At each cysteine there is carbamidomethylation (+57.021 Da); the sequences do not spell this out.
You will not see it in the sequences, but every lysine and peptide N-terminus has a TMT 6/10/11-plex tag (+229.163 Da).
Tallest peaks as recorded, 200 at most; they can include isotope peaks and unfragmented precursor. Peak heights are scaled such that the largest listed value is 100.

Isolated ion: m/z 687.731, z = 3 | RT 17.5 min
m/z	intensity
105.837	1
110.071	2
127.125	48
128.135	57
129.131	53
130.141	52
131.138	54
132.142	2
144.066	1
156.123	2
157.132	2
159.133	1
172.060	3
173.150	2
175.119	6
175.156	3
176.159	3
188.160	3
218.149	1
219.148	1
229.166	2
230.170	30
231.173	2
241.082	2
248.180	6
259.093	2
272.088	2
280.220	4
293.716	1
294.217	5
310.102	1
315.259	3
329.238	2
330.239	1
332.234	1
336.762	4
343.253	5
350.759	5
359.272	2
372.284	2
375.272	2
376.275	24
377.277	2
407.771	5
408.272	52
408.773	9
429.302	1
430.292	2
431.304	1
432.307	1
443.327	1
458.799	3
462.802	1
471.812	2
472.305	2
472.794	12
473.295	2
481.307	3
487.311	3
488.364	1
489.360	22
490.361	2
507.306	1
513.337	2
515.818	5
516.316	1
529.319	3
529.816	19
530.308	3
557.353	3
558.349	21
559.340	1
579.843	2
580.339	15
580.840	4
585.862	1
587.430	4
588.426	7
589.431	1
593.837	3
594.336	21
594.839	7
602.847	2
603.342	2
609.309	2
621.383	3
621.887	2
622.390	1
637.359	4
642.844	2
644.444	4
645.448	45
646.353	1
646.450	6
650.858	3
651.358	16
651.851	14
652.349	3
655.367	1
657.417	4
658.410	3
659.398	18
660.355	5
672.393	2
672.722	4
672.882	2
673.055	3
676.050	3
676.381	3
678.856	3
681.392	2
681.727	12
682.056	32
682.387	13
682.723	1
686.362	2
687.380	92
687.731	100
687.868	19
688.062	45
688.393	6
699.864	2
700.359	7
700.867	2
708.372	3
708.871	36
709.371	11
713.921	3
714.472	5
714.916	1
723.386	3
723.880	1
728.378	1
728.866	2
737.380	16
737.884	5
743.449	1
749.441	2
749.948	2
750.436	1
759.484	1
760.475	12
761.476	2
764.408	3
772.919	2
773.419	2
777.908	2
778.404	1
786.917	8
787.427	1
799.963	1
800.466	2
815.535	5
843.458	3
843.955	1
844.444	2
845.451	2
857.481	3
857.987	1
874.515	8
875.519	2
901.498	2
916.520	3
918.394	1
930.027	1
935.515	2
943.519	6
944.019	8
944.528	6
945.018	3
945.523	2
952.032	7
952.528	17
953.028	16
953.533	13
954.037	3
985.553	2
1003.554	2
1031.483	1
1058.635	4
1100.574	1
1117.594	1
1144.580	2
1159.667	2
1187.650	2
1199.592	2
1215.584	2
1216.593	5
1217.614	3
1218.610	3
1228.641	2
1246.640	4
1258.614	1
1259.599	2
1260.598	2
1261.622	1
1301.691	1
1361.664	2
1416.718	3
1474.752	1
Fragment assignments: y1 +K = 376.275 | y2 +L = 489.360 | y3 +V = 588.426 | y4 +G = 645.448 | y5 +N[+0.9840] = 760.475 | y6 +N = 874.515 | y7 +E = 1003.554 | y8 +N = 1117.594 | y9 +E = 1246.640 | y10 +D = 1361.664 | y11 +I = 1474.752 | b1 +K = 587.430 | b1++ = 294.217 | b2++ +I = 350.759 | b3 +D = 815.535 | b3++ = 408.272 | b4++ +E = 472.794 | b5++ +N = 529.816 | b6++ +E = 594.336 | b7++ +N = 651.358 | b8++ +N[+0.9840] = 708.871 | b9++ +G = 737.380 | b10++ +V = 786.917 | b11++ +L = 843.458 | y5-NH3 = 743.449 | y7-H2O = 985.553 | y8-NH3 = 1100.574 | y9-H2O = 1228.641 | b7-NH3++ = 642.844 | b8-H2O++ = 699.864 | b8-NH3++ = 700.359 | b9-H2O++ = 728.378 | b9-NH3++ = 728.866 | b10-H2O++ = 777.908 | parent-H2O+++ = 681.727 | parent-NH3+++ = 682.056 | parent+++ = 687.731 | cleaved tag = 230.170 | reporter = 127.125 | reporter = 128.135 | reporter = 129.131 | reporter = 130.141 | reporter = 131.138 | reporter 13C = 132.142 | cleaved tag 13C = 231.173 | y1 13C = 377.277 | b3++ 13C = 408.773 | b4++ 13C = 473.295 | y2 13C = 490.361 | y3 13C = 589.431 | b6++ 13C = 594.839 | y4 13C = 646.450 | parent-NH3+++ 13C = 682.387 | parent-NH3+++ 13C2 = 682.723 | parent+++ 13C = 688.062 | parent+++ 13C2 = 688.393 | b8-NH3++ 13C = 700.867 | b8++ 13C = 709.371 | b9++ 13C = 737.884 | y5 13C = 761.476 | b10-H2O++ 13C = 778.404 | b11++ 13C = 843.955 | y6 13C = 875.519
Top hit: KIDENENN[+0.9840]GVLK (prob. 99%)
Mods: deamidation on N8
Chemical formula: C81[13C]12H156N19[15N]3O29
Theoretical neutral mass: 2060.1722 Da
Intensity explained: 63%
Cleavages seen: 11 of 11
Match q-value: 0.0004
Source protein: DDB1 and CUL4 associated factor 8 (DCAF8, A0A8V1AGI1)
Protein positions: 363-374
Protein's organism: Gallus gallus
Measured neutral mass: 2060.171 Da
Residues the ladder does not order: none

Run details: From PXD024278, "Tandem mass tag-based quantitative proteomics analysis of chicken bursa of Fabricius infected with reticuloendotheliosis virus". This sample is of Gallus gallus origin. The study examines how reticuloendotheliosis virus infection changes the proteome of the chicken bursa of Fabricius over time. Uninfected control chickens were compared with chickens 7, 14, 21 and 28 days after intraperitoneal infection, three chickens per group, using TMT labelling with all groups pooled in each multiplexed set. Recorded for this sample: strain: specific-pathogen-free chicken; material: bursa of Fabricius; fraction: 5. The enzyme used for digestion was trypsin. Data were collected with HCD fragmentation on Q Exactive Plus.